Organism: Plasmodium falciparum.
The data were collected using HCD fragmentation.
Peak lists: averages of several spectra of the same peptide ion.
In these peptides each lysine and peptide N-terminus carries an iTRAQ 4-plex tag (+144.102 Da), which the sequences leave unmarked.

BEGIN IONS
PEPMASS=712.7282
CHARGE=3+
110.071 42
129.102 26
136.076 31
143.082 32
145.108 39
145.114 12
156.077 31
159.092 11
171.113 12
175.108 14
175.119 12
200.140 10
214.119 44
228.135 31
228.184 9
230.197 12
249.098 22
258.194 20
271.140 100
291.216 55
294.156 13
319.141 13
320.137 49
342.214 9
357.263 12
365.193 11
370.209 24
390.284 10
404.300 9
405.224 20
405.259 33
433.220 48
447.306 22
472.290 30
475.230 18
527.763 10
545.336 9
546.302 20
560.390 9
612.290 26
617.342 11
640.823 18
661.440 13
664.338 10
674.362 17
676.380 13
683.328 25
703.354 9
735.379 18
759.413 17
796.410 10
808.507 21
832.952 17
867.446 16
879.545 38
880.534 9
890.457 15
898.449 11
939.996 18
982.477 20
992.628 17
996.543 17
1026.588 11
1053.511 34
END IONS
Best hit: IVDFGLSSFFSKDNK
Assignment confidence: 99%
PTMs: only the fixed ones | Monoisotopic mass: 2135.1628 Da | Matched intensity: 23% | From protein: Calcium-dependent protein kinase 1 (CDPK1, P62344) | Organism: Plasmodium falciparum
What each peak is:
- intact tag, 145.108
- a1, 230.197
- b1, 258.194
- y1, 291.216
- b2, 357.263
- y2, 405.259
- b3, 472.290
- y9²⁺, 674.362
- b5, 676.380
- y11²⁺, 759.413
- y12²⁺, 832.952
- y13²⁺, 890.457
- y14²⁺, 939.996
- y6, 1026.588